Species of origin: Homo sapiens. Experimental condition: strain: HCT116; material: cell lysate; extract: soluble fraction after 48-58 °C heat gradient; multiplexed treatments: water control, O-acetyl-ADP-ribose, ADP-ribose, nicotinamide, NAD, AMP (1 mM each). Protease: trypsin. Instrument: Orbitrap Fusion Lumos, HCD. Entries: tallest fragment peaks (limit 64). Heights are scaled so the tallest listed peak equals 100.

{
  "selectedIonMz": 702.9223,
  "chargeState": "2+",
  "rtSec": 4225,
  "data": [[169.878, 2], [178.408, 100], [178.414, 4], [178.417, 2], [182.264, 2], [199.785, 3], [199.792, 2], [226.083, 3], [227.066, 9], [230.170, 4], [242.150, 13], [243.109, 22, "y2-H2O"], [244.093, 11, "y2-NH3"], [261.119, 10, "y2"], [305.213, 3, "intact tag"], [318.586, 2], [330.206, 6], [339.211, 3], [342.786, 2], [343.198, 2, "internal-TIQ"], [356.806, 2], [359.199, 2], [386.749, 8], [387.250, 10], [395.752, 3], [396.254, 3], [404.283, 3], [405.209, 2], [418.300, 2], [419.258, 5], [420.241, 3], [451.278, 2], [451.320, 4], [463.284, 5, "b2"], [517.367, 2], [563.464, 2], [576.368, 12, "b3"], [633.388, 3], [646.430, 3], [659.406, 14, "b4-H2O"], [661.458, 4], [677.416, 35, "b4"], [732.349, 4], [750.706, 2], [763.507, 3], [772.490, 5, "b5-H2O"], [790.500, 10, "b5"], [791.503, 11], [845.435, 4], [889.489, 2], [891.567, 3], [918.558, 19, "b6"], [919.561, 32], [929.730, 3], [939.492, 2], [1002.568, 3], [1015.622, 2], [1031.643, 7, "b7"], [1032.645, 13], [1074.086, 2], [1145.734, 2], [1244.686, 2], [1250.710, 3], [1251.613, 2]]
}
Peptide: [TMTpro]-SALTIQLIQN [99%]
Modified residues: a TMTpro tag on the N-terminus | Error: -0.6 ppm | Matched intensity: 33% | Bond coverage: 7 of 9